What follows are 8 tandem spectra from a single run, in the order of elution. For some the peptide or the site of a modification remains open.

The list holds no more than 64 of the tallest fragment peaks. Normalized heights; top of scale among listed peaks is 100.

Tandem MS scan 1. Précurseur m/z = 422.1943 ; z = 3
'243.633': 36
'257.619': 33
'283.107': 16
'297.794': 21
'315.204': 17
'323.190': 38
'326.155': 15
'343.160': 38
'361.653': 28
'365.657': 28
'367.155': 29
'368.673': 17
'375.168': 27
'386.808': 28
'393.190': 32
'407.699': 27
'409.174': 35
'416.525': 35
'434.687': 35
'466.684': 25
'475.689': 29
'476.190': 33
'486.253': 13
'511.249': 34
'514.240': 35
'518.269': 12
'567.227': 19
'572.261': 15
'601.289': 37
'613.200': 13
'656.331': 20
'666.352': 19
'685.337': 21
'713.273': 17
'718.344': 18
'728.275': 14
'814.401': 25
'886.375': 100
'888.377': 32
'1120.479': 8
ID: YRGHSM[Oxidation]SDPAK
Est. probability: 80%
Other contenders: nothing close
Ions assigned: 315.20: y3 +PAK; 888.38: y8; 601.29: b5; 475.69: b8²⁺ +M[Oxidation]SD; 365.66: b6-H2O²⁺; 409.17: b7-H2O²⁺; 886.38: b8-CH4SO; 466.68: b8-H2O²⁺; 416.53: parent-NH3³⁺; 476.19: b8²⁺ M+1

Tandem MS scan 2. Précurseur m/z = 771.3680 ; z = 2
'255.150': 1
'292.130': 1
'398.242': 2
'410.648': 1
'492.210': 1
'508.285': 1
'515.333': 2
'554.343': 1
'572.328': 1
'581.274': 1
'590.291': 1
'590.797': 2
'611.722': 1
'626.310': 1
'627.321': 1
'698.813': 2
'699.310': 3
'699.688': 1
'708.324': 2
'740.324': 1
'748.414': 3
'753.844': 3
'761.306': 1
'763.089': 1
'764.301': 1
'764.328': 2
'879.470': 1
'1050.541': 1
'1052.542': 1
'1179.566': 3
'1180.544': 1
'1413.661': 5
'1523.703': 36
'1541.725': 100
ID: QYAEGNMGHRPGPK
Est. probability: 90%
Other contenders: nothing close
Source protein: Glutamine synthetase (glnA, A0A0H3C9D7)
Ions assigned: 398.24: y4; 554.34: y5 +R; 748.41: y7 +GH; 879.47: y8 +M; 1050.54: y10 +GN; 1179.57: y11 +E; 590.29: y11²⁺; 1413.66: y13 +YA; 292.13: b2 +QY; 492.21: b4 +AE; 581.27: y11-H2O²⁺; 698.81: y13-NH3²⁺; 1541.73: parent; 590.80: y11²⁺ M+1; 699.31: y13-NH3²⁺ M+1

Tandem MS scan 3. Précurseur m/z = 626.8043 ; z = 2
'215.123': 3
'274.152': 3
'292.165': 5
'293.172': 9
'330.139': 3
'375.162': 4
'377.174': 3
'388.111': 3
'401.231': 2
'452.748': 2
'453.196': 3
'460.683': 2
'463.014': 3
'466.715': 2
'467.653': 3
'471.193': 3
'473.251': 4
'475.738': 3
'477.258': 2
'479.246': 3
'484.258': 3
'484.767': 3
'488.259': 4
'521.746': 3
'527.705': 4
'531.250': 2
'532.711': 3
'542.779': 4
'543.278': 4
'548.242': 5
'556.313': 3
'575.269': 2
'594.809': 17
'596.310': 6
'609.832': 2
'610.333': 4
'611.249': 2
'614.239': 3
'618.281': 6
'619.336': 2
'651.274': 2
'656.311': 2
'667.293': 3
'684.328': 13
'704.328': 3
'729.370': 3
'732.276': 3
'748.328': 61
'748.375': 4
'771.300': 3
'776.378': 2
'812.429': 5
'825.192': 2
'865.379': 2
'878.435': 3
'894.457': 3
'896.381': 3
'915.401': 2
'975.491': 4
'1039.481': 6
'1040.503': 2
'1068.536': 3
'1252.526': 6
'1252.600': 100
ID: NVYKPAEM[Oxidation]ER
Est. probability: 90%
Other contenders: nothing close
Source protein: UDP-glucose 6-dehydrogenase (CCNA_02464, A0A0H3C951)
Ions assigned: 651.27: y5; 748.33: y6 +P; 1039.48: y8 +YK; 684.33: y6-CH4SO; 812.43: y7-CH4SO; 975.49: y8-CH4SO; 488.26: b4-NH3; 466.72: b8-NH3²⁺; 618.28: parent-NH3²⁺; 1252.60: parent

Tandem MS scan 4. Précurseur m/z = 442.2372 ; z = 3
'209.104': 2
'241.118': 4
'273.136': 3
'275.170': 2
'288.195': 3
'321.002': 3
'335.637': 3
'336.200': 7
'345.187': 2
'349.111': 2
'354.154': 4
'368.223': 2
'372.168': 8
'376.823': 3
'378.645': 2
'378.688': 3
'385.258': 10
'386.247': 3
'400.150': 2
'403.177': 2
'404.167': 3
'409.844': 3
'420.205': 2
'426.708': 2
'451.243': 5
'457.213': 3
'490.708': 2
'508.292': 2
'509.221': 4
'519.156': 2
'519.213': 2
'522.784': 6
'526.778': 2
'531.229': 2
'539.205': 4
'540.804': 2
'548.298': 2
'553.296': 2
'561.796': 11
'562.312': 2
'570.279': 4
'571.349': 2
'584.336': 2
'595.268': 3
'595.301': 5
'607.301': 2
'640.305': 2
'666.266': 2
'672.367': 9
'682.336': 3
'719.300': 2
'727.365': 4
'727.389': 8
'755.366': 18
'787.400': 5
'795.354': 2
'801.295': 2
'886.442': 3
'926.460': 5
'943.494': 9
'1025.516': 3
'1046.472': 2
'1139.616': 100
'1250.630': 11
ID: GQPVRDTGEPIR
Est. probability: 90%
Other contenders: nothing close
Source protein: ATP synthase subunit beta (atpD, Q9A2V9)
Ions assigned: 385.26: y3 +PIR; 672.37: y6 +TGE; 787.40: y7 +D; 943.49: y8 +R; 1139.62: y10 +PV; 926.46: y8-NH3; 561.80: y10-NH3²⁺

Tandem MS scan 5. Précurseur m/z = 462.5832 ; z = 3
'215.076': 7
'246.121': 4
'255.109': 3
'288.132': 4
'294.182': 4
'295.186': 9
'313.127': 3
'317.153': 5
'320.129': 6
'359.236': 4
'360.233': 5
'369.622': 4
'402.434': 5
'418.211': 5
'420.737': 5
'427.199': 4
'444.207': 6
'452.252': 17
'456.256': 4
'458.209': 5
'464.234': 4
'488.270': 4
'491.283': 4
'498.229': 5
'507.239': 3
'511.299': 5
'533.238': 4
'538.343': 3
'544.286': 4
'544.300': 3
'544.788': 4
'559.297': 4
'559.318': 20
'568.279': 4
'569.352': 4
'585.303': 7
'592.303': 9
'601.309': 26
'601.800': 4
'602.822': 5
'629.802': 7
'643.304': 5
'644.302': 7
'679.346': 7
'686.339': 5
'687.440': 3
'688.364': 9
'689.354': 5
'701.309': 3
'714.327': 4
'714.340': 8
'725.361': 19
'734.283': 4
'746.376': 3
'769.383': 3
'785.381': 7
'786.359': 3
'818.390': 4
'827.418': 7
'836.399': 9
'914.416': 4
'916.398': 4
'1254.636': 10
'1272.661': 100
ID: LADRIEEAELAR
Est. probability: 99%
Other contenders: nothing close
Source protein: Zinc protease (CCNA_03509, A0A0H3CBS2)
Ions assigned: 359.24: y3 +LAR; 559.32: y5 +AE; 688.36: y6 +E; 601.31: y10²⁺; 1272.66: y11 +A; 456.26: b4; 569.35: b5 +I; 827.42: b7 +EE; 592.30: y10-H2O²⁺; 1254.64: y11-H2O

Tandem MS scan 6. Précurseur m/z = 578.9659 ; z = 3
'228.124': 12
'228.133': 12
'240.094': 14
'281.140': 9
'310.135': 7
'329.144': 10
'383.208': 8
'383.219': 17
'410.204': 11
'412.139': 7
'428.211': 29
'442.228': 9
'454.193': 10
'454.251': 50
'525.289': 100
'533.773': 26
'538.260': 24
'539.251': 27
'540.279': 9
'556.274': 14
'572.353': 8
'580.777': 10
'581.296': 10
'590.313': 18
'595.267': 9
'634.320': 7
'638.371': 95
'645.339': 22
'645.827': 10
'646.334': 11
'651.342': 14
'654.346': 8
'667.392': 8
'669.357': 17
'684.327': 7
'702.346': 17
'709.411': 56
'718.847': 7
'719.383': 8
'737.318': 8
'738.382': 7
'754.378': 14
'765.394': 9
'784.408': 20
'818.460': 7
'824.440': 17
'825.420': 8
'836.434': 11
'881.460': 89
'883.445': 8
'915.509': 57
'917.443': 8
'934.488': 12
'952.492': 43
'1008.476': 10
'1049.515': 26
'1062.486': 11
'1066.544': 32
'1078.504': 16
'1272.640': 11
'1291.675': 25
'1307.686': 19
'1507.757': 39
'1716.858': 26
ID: QVAEQLNAGDALAAHAR
Est. probability: 99%
Other contenders: nothing close
Source protein: Nodulin-21 / CCC1-related protein (CCNA_00754, A0A0H3C5H0)
Ions assigned: 383.22: y3 +HAR; 454.25: y4 +A; 525.29: y5 +A; 638.37: y6 +L; 709.41: y7 +A; 824.44: y8 +D; 881.46: y9 +G; 952.49: y10 +A; 1066.54: y11 +N; 533.77: y11²⁺; 590.31: y12²⁺ +L; 1307.69: y13 +Q; 654.35: y13²⁺; 1507.76: y15 +AE; 754.38: y15²⁺; 228.13: b2 +QV; 428.21: b4 +AE; 556.27: b5 +Q; 669.36: b6 +L; 934.49: y10-H2O; 1049.52: y11-NH3; 645.34: y13-H2O²⁺; 645.83: y13-NH3²⁺; 410.20: b4-H2O; 538.26: b5-H2O; 539.25: b5-NH3; 651.34: b6-H2O; 765.39: b7-H2O; 836.43: b8-H2O; 1008.48: b10-H2O; 329.14: int. AEQ; 442.23: int. AEQL; 646.33: y13-NH3²⁺ M+1
Looks chimeric with: NEPVM[Oxidation]GAIVGR, charge 2, m/z 579.80; its peaks: 572.35: y6; 719.38: y7; 818.46: y8; 915.51: y9

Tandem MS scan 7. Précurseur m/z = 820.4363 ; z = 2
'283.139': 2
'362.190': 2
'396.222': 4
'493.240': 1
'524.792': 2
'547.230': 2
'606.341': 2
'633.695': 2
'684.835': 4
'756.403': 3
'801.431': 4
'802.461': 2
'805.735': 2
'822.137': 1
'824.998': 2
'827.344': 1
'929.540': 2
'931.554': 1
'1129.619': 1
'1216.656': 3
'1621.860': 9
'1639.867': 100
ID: [Gln->pyro-Glu]-QAAGLSEAKPVSTIER
Est. probability: 90%
Other contenders: nothing close
Source protein: GumN superfamily protein (CCNA_03815, A0A0H3CEF6)
Ions assigned: 801.43: y7; 929.54: y8 +K; 1129.62: y10 +EA; 1216.66: y11 +S; 756.40: y15-NH3²⁺; 493.24: b6-H2O; 1639.87: parent

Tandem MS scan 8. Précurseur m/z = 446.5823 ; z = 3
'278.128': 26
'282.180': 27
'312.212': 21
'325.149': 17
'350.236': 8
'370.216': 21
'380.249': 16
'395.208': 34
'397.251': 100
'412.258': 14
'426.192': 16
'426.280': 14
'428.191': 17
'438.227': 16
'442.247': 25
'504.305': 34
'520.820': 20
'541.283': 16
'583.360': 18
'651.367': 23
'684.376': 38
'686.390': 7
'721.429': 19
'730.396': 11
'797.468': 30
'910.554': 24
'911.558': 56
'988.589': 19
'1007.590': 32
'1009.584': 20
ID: AMGAPLITWHIK
Est. probability: 90%
Other contenders: nothing close
Source protein: ATP-dependent protease subunit (CCNA_01522, A0A0H3C7K1)
Ions assigned: 397.25: y3 +HIK; 684.38: y5 +TW; 797.47: y6 +I; 910.55: y7 +L; 1007.59: y8 +P; 504.31: y8²⁺; 428.19: b5; 541.28: b6 +L; 282.18: int. APL

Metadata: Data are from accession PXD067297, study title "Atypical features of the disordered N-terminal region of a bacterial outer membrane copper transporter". The sample under study is from Caulobacter vibrioides NA1000. Experimental condition: strain: NA1000; medium: PYE. Digestion protease: trypsin. For these measurements the instrument was timsTOF Pro.